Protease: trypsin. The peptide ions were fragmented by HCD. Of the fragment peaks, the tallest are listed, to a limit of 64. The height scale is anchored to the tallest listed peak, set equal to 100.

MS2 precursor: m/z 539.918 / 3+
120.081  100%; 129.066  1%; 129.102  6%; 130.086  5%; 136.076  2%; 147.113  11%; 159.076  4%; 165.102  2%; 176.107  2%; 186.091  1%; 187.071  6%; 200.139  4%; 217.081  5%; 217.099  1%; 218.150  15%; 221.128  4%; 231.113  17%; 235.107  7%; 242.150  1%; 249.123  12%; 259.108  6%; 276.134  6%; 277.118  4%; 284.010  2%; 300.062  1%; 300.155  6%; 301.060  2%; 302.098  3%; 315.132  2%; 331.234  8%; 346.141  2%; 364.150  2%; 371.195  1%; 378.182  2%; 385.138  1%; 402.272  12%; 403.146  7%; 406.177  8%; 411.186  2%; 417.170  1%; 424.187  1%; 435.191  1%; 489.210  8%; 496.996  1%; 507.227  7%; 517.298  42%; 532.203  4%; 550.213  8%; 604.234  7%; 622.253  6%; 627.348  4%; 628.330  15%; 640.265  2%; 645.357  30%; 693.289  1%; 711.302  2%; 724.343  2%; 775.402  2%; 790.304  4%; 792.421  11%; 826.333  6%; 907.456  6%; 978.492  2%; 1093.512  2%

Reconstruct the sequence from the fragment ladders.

The 3+ precursor ion, m/z 539.918, has neutral mass 1616.732 Da.

Starting from water plus a proton (19.018), the y series reads from the C-terminus:
y1 147.113: +128.095 = K
y2 218.150: +71.037 = A
y3 331.234: +113.084 = L/I
y4 402.272: +71.038 = A
y5 517.298: +115.026 = D
y6 645.357: +128.059 = Q
y7 792.421: +147.064 = F
y8 907.456: +115.035 = D
y9 978.492: +71.036 = A
y10 1093.512: +115.020 = D
Interval from the last y ion to the full peptide (MH+): 524.23 = an unassigned stretch

b series from the N-terminal end, starting value H+ (1.007):
b2 277.118: +276.111 = tentatively E + F, order unknown
b3 424.187: +147.069 = F
b5 640.265: +216.078 = tentatively D + T, or E + S, order unknown
b6 711.302: +71.037 = A
b7 826.333: +115.031 = D

The complement of y 1093.512 lies 101.05 from b 424.187: T

The steps fix [gap 276.111]FTDADFQDALAK, where a mass stands for residues that they leave open. I and L are not distinguished.

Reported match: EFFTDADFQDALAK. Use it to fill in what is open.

276.111: EF, 276.111 by calculation
Its calculated mass is 1616.736 Da, and the precursor gives 1616.732.

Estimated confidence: 99%
Fragment assignments: 120.08: imm F, 129.10: y1-18, 130.09: y1-17, 147.11: y1, 159.08: int DA-28, 187.07: int DA, 200.14: y2-18, 217.08: int TD, 218.15: y2, 249.12: a2, 259.11: b2-18, 276.13: int FQ, 277.12: b2, 300.16: int DAL, 302.10: int DAD, 315.13: int QDA, 331.23: y3, 346.14: int FTD-18, 364.15: int FTD, 371.20: int DALA, 402.27: y4, 403.15: int TDAD, 406.18: b3-18, 424.19: b3, 435.19: int FTDA, 507.23: b4-18, 517.30: y5, 622.25: b5-18, 627.35: y6-18, 628.33: y6-17, 640.27: b5, 645.36: y6, 693.29: b6-18, 711.30: b6, 775.40: y7-17, 792.42: y7, 826.33: b7, 907.46: y8, 978.49: y9, 1093.51: y10